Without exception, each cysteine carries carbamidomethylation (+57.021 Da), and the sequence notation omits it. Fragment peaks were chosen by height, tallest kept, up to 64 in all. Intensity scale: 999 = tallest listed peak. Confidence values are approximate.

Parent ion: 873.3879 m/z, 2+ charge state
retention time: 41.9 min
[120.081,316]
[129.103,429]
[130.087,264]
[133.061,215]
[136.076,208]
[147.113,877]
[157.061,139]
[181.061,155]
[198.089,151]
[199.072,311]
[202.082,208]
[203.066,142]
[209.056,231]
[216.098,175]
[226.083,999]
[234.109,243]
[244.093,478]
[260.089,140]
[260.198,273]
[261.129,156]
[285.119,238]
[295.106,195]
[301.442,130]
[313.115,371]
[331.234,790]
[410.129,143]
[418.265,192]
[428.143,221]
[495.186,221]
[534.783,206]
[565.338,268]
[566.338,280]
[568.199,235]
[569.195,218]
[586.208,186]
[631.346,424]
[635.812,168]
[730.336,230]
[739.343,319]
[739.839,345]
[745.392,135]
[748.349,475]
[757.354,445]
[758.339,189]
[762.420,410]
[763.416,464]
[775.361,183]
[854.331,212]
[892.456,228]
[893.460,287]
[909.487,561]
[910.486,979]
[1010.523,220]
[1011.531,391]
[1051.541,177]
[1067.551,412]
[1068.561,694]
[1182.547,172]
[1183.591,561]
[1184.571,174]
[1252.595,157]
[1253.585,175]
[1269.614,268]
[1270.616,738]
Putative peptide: YDNSLTVVSNASCTTN
Probability correct: 0.75
Precursor neutral mass: 1744.761 Da
Peaks accounted for:
133.061 y(1)
136.076 imm Y
216.098 y(2)-H2O
234.109 y(2)
495.186 y(4)
775.361 b(7)-H2O
854.331 y(8)

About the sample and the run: Sample organism: Danio rerio. Recorded for this sample: material: gastrointestinal tract. The digest was prepared with trypsin. MS/MS on Q Exactive HF, fragmentation by HCD.